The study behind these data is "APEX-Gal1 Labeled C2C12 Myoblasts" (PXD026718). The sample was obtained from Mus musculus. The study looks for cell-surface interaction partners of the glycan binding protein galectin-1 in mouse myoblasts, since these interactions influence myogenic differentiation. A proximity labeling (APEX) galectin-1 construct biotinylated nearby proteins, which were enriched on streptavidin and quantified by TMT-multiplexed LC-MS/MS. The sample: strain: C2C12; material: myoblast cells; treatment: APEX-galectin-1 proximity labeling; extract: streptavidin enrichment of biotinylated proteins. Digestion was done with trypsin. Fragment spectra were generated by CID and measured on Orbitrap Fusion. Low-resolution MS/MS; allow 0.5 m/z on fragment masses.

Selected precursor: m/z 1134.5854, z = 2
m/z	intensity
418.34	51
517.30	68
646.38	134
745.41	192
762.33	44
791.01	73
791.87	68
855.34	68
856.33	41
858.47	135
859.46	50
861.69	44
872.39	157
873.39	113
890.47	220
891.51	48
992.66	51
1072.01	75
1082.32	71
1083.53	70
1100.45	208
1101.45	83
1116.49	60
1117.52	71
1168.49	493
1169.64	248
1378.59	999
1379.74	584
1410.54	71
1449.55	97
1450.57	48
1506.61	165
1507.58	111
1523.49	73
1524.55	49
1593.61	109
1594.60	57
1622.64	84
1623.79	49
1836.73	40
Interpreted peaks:
| m/z | ion |
|---|---|
| 517.30 | y4 |
| 646.38 | y5 |
| 858.47 | y7 |
| 1168.49 | y10 |
| 1378.59 | y12 |
| 1449.55 | y13 |
| 1593.61 | y15 |
| 861.69 | y16²⁺ |
| 1836.73 | y17 |
| 992.66 | y18²⁺ |
| 762.33 | b7 |
| 890.47 | b9 |
| 1100.45 | b11 |
| 1410.54 | b14 |
| 1523.49 | b15 |
| 1622.64 | b16 |
| 872.39 | b9-H2O |
| 1082.32 | b11-H2O |
| 1506.61 | y14 or b15-NH3 |
| 859.46 | y7 M+1 |
| 873.39 | b9-H2O M+1 |
| 891.51 | b9 M+1 |
| 1101.45 | b11 M+1 |
| 1169.64 | y10 M+1 |
| 1379.74 | y12 M+1 |
| 1450.57 | y13 M+1 |
| 1524.55 | b15 M+1 |
| 1594.60 | y15 M+1 |
| 1623.79 | b16 M+1 |
Hits:
1. GQVFDQSGAPLPNVIVEVQDR 99%
Molecular formula: C99H158N28O33; Monoisotopic mass: 2267.1546 Da; Mass error: +0.7 ppm; Bonds covered: 12 of 20; From protein: Carboxypeptidase M (Cpm, Q80V42); Residues: 317-337; Residues whose order the peaks leave open: G1-V3, P10-L11, P12-V14, V18-R21